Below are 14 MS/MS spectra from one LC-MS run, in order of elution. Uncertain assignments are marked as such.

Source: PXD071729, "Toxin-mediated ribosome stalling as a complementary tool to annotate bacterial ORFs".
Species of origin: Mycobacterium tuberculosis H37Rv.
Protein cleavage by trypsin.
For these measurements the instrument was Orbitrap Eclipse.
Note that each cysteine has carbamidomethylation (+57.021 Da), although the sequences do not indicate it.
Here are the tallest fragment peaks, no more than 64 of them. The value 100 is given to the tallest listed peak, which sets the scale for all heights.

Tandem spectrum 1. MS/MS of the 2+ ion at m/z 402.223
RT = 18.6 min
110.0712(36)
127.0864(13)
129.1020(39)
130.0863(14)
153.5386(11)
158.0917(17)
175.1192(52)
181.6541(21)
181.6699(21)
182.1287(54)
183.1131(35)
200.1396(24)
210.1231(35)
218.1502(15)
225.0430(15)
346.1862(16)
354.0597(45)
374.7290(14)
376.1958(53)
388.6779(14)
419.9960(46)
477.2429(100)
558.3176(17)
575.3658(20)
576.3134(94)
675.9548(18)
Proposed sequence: QVVTGSGR (probable)
Modified residues: none
Formula: C32H58N12O12
Cleavages seen: 4 of 7
Observed mass: 802.431 Da
Matched peaks: 175.1192 y_1 | 376.1958 y_4 | 477.2429 y_5 | 576.3134 y_6 | 158.0917 y_1-NH3 | 210.1231 b_2-H2O | 200.1396 a_2

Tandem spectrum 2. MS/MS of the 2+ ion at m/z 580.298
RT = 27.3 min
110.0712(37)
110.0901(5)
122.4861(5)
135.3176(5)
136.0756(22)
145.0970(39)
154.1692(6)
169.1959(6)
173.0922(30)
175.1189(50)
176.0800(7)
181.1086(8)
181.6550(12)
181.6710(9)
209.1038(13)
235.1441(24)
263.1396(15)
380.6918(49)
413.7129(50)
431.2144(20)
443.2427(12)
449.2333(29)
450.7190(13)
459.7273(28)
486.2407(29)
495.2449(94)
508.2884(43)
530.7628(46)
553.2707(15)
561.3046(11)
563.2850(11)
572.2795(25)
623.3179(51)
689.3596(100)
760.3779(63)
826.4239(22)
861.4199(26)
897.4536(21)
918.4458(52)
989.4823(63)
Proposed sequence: VYAHGATAVDR (probable)
Modified residues: none
Formula: C50H78N16O16
Cleavages seen: 6 of 10
Observed mass: 1158.581 Da
Matched peaks: 175.1189 y_1 | 561.3046 y_5 | 689.3596 y_7 | 826.4239 y_8 | 413.7129 y_8++ | 897.4536 y_9 | 449.2333 y_9++ | 530.7628 y_10++ | 263.1396 b_2 | 235.1441 a_2 | 110.0712 immonium H | 136.0756 immonium Y
Probable co-eluting peptide: TAAGTHDYAVR/2 at m/z 581.29, with 173.0922 b_2 | 508.2884 y_4 | 623.3179 y_5 | 760.3779 y_6 | 861.4199 y_7 | 918.4458 y_8 | 989.4823 y_9

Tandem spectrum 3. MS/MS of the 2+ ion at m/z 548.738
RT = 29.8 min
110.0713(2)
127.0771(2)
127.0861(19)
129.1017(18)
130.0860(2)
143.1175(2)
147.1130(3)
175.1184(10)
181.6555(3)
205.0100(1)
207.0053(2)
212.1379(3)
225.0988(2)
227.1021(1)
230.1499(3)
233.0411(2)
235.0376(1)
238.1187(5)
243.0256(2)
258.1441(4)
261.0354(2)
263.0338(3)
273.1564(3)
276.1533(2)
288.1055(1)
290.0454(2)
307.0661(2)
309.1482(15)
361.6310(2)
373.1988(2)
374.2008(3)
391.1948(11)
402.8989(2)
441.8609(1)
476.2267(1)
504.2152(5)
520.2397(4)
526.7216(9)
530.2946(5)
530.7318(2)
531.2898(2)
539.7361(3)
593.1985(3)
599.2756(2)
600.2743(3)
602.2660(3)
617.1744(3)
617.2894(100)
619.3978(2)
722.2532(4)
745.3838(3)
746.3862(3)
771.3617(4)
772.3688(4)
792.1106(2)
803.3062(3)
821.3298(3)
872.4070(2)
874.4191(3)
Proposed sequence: no peptide assigned
Observed mass: 1095.461 Da

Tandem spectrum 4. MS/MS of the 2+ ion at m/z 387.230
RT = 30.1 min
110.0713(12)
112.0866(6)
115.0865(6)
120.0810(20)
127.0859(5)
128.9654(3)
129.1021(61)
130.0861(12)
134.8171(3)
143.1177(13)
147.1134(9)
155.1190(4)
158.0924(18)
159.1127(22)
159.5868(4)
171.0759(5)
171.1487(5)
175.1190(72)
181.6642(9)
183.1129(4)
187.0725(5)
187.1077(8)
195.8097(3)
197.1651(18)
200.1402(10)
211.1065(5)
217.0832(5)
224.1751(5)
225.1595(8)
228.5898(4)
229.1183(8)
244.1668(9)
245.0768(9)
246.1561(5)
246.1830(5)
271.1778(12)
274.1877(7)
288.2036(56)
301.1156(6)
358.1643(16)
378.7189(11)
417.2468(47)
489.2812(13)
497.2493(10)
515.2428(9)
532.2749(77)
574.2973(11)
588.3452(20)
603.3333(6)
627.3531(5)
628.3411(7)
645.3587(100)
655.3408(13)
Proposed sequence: not identified
Observed mass: 772.445 Da

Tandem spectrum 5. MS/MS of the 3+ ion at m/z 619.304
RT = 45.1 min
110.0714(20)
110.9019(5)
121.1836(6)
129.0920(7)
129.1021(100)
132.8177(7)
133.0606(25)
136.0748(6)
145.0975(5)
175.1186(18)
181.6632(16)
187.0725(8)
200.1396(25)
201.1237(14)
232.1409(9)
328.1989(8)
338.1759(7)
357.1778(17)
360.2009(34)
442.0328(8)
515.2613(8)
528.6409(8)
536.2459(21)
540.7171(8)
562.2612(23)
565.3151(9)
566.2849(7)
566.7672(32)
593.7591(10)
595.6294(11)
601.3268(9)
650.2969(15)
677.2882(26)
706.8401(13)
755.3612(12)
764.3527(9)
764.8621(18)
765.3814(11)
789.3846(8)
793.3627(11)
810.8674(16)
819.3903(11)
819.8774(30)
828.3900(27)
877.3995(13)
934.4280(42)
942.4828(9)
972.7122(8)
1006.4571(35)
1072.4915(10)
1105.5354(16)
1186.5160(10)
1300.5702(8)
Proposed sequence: unassigned
Observed mass: 1854.890 Da
Seems to contain ions of: AKQDLLDHGSIDSDGQR/3 at m/z 618.97, with 175.1186 y_1 | 200.1396 b_2 | 328.1989 b_3 | 360.2009 y_3 | 562.2612 y_5 | 677.2882 y_6 | 877.3995 y_8 | 934.4280 y_9 | 1186.5160 y_11

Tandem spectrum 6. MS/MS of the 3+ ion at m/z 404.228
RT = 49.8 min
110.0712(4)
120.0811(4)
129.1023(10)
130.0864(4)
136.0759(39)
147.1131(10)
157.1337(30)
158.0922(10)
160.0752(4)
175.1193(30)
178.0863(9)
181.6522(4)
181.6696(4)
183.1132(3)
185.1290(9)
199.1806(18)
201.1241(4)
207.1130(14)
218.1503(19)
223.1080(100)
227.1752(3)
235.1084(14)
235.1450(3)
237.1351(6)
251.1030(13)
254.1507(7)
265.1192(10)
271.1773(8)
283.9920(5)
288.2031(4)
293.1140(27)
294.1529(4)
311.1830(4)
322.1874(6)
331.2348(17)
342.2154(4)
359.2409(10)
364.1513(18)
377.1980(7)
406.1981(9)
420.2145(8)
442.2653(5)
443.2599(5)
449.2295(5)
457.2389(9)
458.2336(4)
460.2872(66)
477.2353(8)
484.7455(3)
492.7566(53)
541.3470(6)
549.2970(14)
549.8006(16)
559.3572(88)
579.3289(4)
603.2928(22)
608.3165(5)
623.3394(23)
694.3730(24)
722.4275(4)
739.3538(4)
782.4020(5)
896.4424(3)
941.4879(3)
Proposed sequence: LLAGPRPEMAR (probable)
Modified residues: none
Formula: C52H91N17O14S
Cleavages seen: 6 of 10
Observed mass: 1209.662 Da
Matched peaks: 175.1193 y_1 | 377.1980 y_3 | 603.2928 y_5 | 457.2389 y_8++ | 492.7566 y_9++ | 549.2970 y_10++ | 227.1752 b_2 | 158.0922 y_1-NH3 | 420.2145 y_7-NH3++ | 896.4424 y_8-NH3 | 199.1806 a_2 | 549.8006 y_10++ M+1
Probable co-eluting peptide: LAYEIAK/2 at m/z 404.23, with 147.1131 y_1 | 185.1290 b_2 | 218.1503 y_2 | 331.2348 y_3 | 477.2353 b_4 | 623.3394 y_5 | 694.3730 y_6

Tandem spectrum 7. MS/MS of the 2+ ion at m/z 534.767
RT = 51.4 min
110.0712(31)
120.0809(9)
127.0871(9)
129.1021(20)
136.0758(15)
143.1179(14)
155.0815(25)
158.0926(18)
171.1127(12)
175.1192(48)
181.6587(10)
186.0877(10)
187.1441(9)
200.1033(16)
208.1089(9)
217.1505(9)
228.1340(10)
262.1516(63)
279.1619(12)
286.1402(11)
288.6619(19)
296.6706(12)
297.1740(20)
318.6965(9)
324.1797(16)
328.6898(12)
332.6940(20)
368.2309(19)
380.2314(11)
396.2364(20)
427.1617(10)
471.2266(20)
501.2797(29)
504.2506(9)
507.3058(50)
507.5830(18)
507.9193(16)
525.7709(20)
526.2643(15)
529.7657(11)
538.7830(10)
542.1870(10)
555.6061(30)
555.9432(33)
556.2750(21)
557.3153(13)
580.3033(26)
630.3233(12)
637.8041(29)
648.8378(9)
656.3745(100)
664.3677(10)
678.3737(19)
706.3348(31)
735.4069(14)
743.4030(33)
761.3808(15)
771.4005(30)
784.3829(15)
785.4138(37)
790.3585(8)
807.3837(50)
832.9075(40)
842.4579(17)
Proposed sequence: RLGSFMDSR (uncertain)
Observed mass: 1067.519 Da
Matched peaks: 175.1192 y_1 | 262.1516 y_2 | 807.3837 b_7 | 158.0926 y_1-NH3 | 396.2364 b_4-H2O | 790.3585 b_7-NH3 | 525.7709 p-H2O++ | 120.0809 immonium F
Probable co-eluting peptide: GAVVLEPATGR/2 at m/z 535.30, with 228.1340 b_3 | 501.2797 y_5 | 630.3233 y_6 | 743.4030 y_7

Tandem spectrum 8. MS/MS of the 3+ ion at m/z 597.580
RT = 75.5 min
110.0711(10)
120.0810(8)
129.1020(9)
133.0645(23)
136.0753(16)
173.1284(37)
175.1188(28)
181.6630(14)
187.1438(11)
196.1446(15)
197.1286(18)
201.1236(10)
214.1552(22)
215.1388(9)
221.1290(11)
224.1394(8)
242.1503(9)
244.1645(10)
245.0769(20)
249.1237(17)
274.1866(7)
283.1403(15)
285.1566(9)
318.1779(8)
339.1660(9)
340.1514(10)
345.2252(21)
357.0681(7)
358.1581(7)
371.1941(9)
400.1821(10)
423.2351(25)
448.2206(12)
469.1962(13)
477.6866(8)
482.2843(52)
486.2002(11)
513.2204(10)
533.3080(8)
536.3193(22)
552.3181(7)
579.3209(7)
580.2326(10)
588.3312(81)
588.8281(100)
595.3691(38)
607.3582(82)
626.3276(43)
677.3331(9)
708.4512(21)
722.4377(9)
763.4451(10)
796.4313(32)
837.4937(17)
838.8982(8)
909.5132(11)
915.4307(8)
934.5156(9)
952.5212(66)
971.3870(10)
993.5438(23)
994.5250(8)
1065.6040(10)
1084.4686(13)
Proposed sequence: unidentified
Observed mass: 1789.718 Da
Seems to contain ions of: LPSEHEYGNGVAIFTR/3 at m/z 597.30, with 175.1188 y_1 | 423.2351 y_3 | 536.3193 y_4 | 607.3582 y_5 | 763.4451 y_7 | 934.5156 y_9 | 1084.4686 b_10

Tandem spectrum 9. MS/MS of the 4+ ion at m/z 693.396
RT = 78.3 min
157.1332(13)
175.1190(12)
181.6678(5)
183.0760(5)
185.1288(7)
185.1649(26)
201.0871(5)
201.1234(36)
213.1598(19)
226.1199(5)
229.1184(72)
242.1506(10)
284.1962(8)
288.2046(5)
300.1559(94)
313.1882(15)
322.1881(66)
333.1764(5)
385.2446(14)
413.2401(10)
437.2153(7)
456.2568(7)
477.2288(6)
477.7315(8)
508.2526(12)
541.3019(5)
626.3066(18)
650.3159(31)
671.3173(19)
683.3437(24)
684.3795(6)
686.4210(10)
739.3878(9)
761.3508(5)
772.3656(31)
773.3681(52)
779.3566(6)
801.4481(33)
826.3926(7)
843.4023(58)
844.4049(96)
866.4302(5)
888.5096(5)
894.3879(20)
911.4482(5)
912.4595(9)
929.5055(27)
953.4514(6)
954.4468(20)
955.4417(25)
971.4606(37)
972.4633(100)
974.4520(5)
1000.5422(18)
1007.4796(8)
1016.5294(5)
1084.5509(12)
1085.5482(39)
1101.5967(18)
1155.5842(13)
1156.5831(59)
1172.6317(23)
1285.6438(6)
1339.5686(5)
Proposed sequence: no reliable match
Observed mass: 2769.555 Da
Seems to contain ions of: VEALQATYADFR/2 at m/z 692.35, with 175.1190 y_1 | 229.1184 b_2 | 300.1559 b_3 | 322.1881 y_2 | 413.2401 b_4 | 437.2153 y_3 | 508.2526 y_4 | 541.3019 b_5 | 671.3173 y_5 | 772.3656 y_6 | 843.4023 y_7 | 971.4606 y_8 | 1155.5842 y_10

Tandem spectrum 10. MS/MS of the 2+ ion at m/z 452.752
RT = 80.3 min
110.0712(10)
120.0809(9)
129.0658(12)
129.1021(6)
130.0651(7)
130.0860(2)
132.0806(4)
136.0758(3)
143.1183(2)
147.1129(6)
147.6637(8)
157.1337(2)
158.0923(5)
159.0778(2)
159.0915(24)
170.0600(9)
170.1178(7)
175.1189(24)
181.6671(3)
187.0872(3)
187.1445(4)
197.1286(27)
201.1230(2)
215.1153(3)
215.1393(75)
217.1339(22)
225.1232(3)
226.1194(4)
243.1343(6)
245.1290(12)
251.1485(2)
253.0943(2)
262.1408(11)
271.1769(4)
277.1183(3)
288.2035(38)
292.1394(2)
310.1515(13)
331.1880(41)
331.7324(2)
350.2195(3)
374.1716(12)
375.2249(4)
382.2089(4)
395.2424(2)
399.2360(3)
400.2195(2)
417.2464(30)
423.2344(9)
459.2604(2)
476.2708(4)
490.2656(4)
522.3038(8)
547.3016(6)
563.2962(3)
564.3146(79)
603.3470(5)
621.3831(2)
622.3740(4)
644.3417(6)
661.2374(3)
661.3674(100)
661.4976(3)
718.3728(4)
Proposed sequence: none found
Observed mass: 903.489 Da
Seems to contain ions of: ATHIVVWATLDK/3 at m/z 451.92, with 147.1129 y_1 | 262.1408 y_2 | 310.1515 b_3 | 375.2249 y_3 | 423.2344 b_4 | 476.2708 y_4 | 522.3038 b_5

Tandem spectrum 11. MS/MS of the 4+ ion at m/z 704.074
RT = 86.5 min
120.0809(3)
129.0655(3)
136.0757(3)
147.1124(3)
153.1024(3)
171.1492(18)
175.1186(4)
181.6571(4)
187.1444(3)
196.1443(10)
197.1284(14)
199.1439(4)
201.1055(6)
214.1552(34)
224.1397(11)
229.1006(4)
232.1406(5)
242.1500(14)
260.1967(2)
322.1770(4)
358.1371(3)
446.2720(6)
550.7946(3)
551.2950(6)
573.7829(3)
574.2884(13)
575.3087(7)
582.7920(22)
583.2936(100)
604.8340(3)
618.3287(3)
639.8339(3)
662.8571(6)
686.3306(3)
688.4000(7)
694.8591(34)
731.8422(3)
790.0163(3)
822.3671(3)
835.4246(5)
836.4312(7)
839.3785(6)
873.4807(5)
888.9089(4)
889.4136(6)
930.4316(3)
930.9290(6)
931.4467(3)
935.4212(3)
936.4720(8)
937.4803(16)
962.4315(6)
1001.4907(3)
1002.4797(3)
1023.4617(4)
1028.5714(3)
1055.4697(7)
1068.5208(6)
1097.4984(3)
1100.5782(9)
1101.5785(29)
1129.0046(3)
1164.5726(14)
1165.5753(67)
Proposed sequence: no peptide assigned
Observed mass: 2812.267 Da

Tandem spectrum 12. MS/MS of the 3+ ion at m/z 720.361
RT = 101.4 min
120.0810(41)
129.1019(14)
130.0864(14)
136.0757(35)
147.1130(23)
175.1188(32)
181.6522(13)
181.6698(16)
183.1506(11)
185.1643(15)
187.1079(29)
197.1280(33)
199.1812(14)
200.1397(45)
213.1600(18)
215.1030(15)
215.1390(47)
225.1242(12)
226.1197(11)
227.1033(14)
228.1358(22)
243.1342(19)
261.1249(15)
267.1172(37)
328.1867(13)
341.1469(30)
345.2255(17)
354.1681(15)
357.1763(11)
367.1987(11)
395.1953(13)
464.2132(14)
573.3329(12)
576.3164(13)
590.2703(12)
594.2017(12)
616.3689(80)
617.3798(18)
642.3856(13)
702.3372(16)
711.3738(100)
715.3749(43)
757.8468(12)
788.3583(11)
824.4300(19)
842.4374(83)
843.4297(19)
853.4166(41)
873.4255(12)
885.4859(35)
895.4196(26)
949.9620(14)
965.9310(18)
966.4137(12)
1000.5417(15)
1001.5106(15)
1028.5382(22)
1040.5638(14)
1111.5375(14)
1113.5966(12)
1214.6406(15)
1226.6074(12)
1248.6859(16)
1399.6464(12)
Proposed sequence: no confident match
Observed mass: 2158.061 Da

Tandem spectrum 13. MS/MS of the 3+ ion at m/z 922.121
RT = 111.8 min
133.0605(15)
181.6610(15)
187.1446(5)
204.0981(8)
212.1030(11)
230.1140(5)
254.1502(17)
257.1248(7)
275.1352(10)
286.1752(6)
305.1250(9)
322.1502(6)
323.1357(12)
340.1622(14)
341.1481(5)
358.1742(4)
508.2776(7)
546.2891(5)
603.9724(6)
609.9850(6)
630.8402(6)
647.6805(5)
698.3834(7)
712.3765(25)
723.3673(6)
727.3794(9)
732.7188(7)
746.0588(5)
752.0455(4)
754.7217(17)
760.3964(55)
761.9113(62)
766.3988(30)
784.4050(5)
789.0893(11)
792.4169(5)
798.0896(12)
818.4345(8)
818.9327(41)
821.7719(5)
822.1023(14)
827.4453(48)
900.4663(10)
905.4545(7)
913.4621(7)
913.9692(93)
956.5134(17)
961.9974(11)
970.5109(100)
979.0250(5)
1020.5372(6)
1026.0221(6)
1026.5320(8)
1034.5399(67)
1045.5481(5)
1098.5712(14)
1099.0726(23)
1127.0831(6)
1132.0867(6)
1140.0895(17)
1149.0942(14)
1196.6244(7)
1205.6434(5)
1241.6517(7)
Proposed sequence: no peptide assigned
Observed mass: 2763.341 Da

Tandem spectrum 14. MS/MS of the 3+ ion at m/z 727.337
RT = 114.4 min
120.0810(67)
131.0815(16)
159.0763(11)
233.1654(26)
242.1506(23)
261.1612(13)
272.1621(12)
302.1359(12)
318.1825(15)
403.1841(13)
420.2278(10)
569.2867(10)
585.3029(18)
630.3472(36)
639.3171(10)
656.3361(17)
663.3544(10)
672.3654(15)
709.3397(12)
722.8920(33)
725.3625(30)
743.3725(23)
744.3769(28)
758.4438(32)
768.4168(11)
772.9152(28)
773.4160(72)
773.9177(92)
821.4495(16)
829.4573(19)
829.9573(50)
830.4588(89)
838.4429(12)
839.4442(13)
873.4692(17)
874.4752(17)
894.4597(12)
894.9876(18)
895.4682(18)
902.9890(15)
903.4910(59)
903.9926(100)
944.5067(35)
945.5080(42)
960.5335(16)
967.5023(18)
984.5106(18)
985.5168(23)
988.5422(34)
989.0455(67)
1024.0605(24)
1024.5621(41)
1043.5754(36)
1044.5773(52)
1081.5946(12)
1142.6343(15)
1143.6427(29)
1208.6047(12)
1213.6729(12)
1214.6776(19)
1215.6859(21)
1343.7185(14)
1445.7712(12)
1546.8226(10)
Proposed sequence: no peptide assigned
Observed mass: 2178.989 Da
Seems to contain ions of: SALQNAASIAGLFLTTEAVVADKPEKEK/4 at m/z 726.15, with 159.0763 b_2 | 272.1621 b_3 | 585.3029 b_6 | 630.3472 y_5 | 656.3361 b_7 | 743.3725 b_8 | 758.4438 y_6 | 873.4692 y_7 | 944.5067 y_8 | 984.5106 b_11 | 1043.5754 y_9 | 1142.6343 y_10 | 1213.6729 y_11